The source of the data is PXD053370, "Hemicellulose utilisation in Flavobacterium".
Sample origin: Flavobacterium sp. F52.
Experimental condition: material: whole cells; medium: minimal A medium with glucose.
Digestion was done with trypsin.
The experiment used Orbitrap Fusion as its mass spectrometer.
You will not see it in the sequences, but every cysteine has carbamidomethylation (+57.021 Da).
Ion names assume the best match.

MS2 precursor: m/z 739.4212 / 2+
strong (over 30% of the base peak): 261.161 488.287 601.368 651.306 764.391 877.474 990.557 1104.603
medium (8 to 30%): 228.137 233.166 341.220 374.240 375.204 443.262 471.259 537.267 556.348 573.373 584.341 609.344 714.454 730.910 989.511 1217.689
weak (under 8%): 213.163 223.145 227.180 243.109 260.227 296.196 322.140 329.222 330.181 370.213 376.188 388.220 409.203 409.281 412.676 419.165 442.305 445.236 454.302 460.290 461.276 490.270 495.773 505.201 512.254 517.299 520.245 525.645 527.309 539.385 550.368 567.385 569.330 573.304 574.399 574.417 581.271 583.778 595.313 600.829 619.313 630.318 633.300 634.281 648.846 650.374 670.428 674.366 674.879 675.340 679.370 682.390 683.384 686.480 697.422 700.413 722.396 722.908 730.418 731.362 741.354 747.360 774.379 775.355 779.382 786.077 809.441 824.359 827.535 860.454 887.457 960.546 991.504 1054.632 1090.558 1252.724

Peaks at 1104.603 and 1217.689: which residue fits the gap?
Measured gap 113.086 versus residue mass 113.084: a match to leucine or isoleucine (L/I).

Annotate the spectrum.
ion	m/z
y3+ +FDK	409.203
y4+ +Q	537.267
y5+ +N	651.306
y6+ +L	764.391
y7+ +L	877.474
y8+ +L	990.557
y9+ +N	1104.603
y10+ +L	1217.689
y10++	609.344
b2+ +IF	261.161
b3+ +L	374.240
b4+ +N	488.287
b5+ +L	601.368
b6+ +L	714.454
b7+ +L	827.535
y4-NH3+	520.245
y5-H2O+	633.300
y5-NH3+	634.281
y6-NH3+	747.360
y7-NH3+	860.454
y10-NH3++	600.829
y11-NH3++	674.366
b4-NH3+	471.259
b5-NH3+	584.341
b6-NH3+	697.422
a2+	233.166
a4+	460.290
a5+	573.373
prec-H2O++	730.418
prec-NH3++	730.910
internal NQ	243.109
internal LNL	341.220
internal FLN	375.204
internal LNLL	454.302
internal NQFD	505.201

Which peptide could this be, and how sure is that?
1. IFLNLLLNQFDK | 0.99

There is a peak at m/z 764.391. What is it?
m/z 764.391 corresponds to y6+, i.e. the last 6 residues (LNQFDK), charge 1+.

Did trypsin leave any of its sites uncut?
No, none.

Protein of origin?
Fused isobutyryl-CoA mutase (scpA_1, A0AAC9GHU3, Flavobacterium anhuiense), residues 498 to 509 (not unique: other genes encoding it, 1).